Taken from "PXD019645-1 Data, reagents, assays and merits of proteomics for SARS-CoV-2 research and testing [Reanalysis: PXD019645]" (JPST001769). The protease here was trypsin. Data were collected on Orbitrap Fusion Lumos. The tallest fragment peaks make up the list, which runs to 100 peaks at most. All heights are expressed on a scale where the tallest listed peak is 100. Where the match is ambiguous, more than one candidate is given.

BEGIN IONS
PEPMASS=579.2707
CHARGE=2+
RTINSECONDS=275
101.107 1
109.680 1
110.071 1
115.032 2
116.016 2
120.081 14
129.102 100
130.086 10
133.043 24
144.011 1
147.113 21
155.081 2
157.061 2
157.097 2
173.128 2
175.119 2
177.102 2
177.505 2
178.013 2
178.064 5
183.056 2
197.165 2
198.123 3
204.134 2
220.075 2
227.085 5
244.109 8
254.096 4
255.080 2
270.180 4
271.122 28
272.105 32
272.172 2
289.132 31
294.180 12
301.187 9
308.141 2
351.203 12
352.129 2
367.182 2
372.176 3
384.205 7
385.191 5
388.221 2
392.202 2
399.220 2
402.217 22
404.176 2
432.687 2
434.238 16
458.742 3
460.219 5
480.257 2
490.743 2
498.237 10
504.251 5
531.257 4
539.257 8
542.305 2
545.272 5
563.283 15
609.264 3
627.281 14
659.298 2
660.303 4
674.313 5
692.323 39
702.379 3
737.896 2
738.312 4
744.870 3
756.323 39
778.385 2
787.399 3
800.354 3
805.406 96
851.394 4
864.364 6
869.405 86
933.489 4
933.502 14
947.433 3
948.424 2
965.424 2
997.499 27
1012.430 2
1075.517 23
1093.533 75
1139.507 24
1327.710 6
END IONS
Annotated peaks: y1 +K 147.113, y2 +F 294.180, y3 +G 351.203, y4 +M(ox) 498.237, y5 +E 627.281, y6 +E 756.323, y7 +L 869.405, y8 +K 997.499, b2 +C(cam)K 289.132, b3 +L 402.217, b4 +E 531.257, b5 +E 660.303, b6²⁺ +M(ox) 404.176, b7 +G 864.364, b7²⁺ 432.687, y1-H2O 129.102, y1-NH3 130.086, y4-CH4SO 434.238, y5-CH4SO 563.283, y5-H2O 609.264, y6-CH4SO 692.323, y6-H2O 738.312, y7-CH4SO 805.406, y7-H2O 851.394, y8-CH4SO 933.502, y8-NH3²⁺ 490.743, b2-H2O 271.122, b2-NH3 272.105, b3-H2O 384.205, b3-NH3 385.191, b7-CH4SO 800.354, b8-CH4SO 947.433, a1 133.043, M(ox)GF internal 352.129, LEE internal 372.176, K immonium 101.107, F immonium 120.081
Best candidate: C(cam)KLEEM(ox)GFK
Conf.: very strong
Alternative assignments: -
PTMs: carbamidomethylation on C1 and oxidation on M6 | Molecular formula: C49H80N12O16S2 | Monoisotopic mass: 1156.5257 Da | Precursor error: +1.0 ppm | Cleavages seen: 8 of 8 | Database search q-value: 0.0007